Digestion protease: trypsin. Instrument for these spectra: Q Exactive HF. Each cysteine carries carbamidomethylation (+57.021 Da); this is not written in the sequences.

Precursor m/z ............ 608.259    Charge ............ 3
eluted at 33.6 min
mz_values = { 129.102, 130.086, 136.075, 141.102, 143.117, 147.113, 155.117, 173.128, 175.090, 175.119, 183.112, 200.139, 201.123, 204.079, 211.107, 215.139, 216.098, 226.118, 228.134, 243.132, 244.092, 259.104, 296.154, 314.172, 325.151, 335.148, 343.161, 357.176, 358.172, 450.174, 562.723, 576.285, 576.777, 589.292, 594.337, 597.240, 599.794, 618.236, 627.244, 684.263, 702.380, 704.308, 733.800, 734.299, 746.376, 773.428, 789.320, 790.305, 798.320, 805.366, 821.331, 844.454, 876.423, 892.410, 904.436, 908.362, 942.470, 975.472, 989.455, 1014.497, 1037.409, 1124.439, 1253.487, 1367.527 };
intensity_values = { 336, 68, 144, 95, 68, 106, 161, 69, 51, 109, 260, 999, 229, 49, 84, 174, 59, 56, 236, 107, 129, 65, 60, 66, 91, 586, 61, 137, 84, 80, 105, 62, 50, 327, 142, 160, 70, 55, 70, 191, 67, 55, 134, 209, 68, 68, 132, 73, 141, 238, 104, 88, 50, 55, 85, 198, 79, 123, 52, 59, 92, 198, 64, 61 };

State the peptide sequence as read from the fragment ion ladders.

Precursor (3+) at m/z 608.259: neutral mass 1821.755 Da.

y series, reading in from the C-terminus, initial value water plus a proton (19.018):
y1 175.119: +156.101 = R
y2 335.148: +160.029 = C(+57.02)
y3 450.174: +115.026 = D
y4 597.240: +147.066 = F
y5 734.299: +137.059 = H
y6 821.331: +87.032 = S
y7 908.362: +87.031 = S
y8 1037.409: +129.047 = E
y9 1124.439: +87.030 = S
y10 1253.487: +129.048 = E
y11 1367.527: +114.040 = N
Delta mass, final y ion to intact peptide (MH+): 455.24 = a gap of unknown composition

The b ions, taken from the N-terminus, build up from a proton (1.007):
b2 228.134: +227.127 = a mass that would fit A + R, or L/I + N, or Q + V
b3 357.176: +129.042 = E

Given the precursor mass, the b ion at 357.176 and the y ion at 1367.527 break bonds that are 99.07 apart: V

So far the sequence reads (227.127 Da)EVNESESSHFDCR, with masses in place of the unread parts.

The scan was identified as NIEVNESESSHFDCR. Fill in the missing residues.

- NI: calculated 227.127, observed 227.127
Total: 1821.759 Da calculated, 1821.755 Da from the precursor.

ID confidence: 0.99
Identified fragments: a(2) 200.139, y(2) 335.148, b(2) 228.134, y(5) 734.299, y(9) 1124.439, y(7) 908.362, y(11)++ 684.263, internal-IE-CO 215.139, y(4) 597.240, y(13)++ 798.320, b(3) 357.176, y(12)++ 733.800, y(13)-H2O++ 789.320, internal-NE 244.092, y(1) 175.119, internal-IE 243.132, y(9)++ 562.723, y(6) 821.331, y(8) 1037.409, internal-EVN-H2O 325.151, b(2)-NH3 211.107, y(3) 450.174, y(10)++ 627.244, y(10) 1253.487, internal-EVN 343.161, y(11) 1367.527, internal-NE-CO 216.098, y(10)-H2O++ 618.236